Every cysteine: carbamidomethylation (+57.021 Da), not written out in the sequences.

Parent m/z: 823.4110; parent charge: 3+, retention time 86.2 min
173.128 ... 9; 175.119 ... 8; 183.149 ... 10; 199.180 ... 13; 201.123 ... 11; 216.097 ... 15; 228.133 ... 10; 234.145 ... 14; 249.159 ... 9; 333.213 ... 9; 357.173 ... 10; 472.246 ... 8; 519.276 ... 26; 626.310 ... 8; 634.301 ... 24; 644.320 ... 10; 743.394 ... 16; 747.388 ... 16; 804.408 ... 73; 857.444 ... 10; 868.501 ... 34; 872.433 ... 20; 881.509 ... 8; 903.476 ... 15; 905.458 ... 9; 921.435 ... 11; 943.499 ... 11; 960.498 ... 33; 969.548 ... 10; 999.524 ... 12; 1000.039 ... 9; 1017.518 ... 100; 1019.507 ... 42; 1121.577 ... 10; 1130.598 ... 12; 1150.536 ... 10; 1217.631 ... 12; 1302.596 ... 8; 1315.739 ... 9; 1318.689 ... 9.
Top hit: LGSDVTAVEFMTSIGGVGIDGEVSK, confident, 99%
Molecular formula: C106H174N26O39S; Monoisotopic mass: 2467.2152 Da; Error: -1.6 ppm; Intensity explained: 72%; Bond coverage: 17 of 24; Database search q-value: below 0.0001; Neutral mass: 2467.211 Da; Order taken from the database: L1-V5, T6-A7, G21-E22, S24-K25
Assignments:
173.128 ... 9 [int(VT-CO)]; 175.119 ... 8 [?]; 183.149 ... 10 [?]; 199.180 ... 13 [?]; 201.123 ... 11 [int(VT)]; 216.097 ... 15 [?]; 228.133 ... 10 [int(IGG)]; 234.145 ... 14 [y2]; 249.159 ... 9 [?]; 333.213 ... 9 [y3]; 357.173 ... 10 [?]; 472.246 ... 8 [b5]; 519.276 ... 26 [y5]; 626.310 ... 8 [b7-H2O]; 634.301 ... 24 [y6]; 644.320 ... 10 [b7]; 743.394 ... 16 [b8]; 747.388 ... 16 [y7]; 804.408 ... 73 [y8]; 857.444 ... 10 [?]; 868.501 ... 34 [?]; 872.433 ... 20 [b9]; 881.509 ... 8 [?]; 903.476 ... 15 [y9]; 905.458 ... 9 [?]; 921.435 ... 11 [?]; 943.499 ... 11 [?]; 960.498 ... 33 [y10]; 969.548 ... 10 [?]; 999.524 ... 12 [y11-H2O]; 1000.039 ... 9 [?]; 1017.518 ... 100 [y11]; 1019.507 ... 42 [b10]; 1121.577 ... 10 [?]; 1130.598 ... 12 [y12]; 1150.536 ... 10 [b11]; 1217.631 ... 12 [y13]; 1302.596 ... 8 [?]; 1315.739 ... 9 [?]; 1318.689 ... 9 [y14].

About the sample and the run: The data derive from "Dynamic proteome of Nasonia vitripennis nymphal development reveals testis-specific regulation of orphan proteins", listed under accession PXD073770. Sample species: Nasonia vitripennis. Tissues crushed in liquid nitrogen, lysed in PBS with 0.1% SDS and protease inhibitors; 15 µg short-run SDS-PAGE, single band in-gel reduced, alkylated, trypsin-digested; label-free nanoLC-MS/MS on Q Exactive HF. Enzyme used for proteolysis: trypsin. Note that the instrument was Q Exactive HF.